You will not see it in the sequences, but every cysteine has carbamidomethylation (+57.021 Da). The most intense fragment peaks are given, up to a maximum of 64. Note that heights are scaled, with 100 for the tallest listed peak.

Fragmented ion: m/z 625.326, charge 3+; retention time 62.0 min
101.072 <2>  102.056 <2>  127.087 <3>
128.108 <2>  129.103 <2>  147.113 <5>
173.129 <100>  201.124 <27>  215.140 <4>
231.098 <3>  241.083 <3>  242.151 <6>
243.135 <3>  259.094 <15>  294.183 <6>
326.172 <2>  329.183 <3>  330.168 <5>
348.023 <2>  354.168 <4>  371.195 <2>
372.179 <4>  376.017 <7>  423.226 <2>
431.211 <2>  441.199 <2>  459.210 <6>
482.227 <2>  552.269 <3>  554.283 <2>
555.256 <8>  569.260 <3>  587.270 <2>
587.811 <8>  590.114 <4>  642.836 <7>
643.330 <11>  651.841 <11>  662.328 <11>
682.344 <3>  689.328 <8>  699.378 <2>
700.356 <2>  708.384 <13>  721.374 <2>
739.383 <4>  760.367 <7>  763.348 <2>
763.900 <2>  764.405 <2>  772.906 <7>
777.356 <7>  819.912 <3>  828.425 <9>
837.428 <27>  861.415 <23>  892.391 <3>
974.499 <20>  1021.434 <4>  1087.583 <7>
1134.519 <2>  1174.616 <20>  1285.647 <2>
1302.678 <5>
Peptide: SIEEIQSLITAHEQ(deam)FK
Estimated probability: 99%
Mods: deamidation on Q14; Molecular formula: C83H132N20O29; Monoisotopic mass: 1872.9469 Da; Matched intensity: 85%; Bond coverage: 14 of 15; Protein: Alpha-actinin-2 (ACTN2, P35609); Protein positions: 547-562; Precursor neutral mass: 1872.956 Da; Order not shown by the fragments: S1-I2
Peak identities: a2+ = 173.129, y14++ = 837.428, b2+ = 201.124, y7+ = 861.415, y10+ = 1174.616, y8+ = 974.499, internal EE = 259.094, y12++ = 708.384, y11-NH3++ = 643.330, y11++ = 651.841, y14-H2O++ = 828.425, y5+ = 689.328, y10++ = 587.811, y11-H2O++ = 642.836, y9+ = 1087.583, y6+ = 760.367, y13++ = 772.906, y2+ = 294.183, internal IQ = 242.151, b4+ = 459.210, b3+ = 330.168, y1+ = 147.113, y11+ = 1302.678, internal IEE-H2O = 354.168, internal IT = 215.140, internal IEE = 372.179, internal IQS = 329.183, internal IE = 243.135, internal EE-CO = 231.098, internal EE-H2O = 241.083, y4+ = 552.269, b6-H2O+ = 682.344, imm Q = 101.072, b6+ = 700.356, internal EIQ = 371.195, y7++ = 431.211, y3+ = 423.226, y13-H2O++ iso1 = 764.405, b4-H2O+ = 441.199, imm E = 102.056, y11-NH3+ = 1285.647, b5-H2O+ = 554.283, y13-H2O++ = 763.900, y12-H2O++ = 699.378, y1-H2O+ = 129.103

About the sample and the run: Species sampled: Homo sapiens. Experimental condition: clinical group: histologically normal; time: adult; material: heart; extract: basic reversed-phase peptide fractionation; method: basic reversed-phase fractionation, LTQ Orbitrap Velos; fraction: 24. Fragmentation | HCD.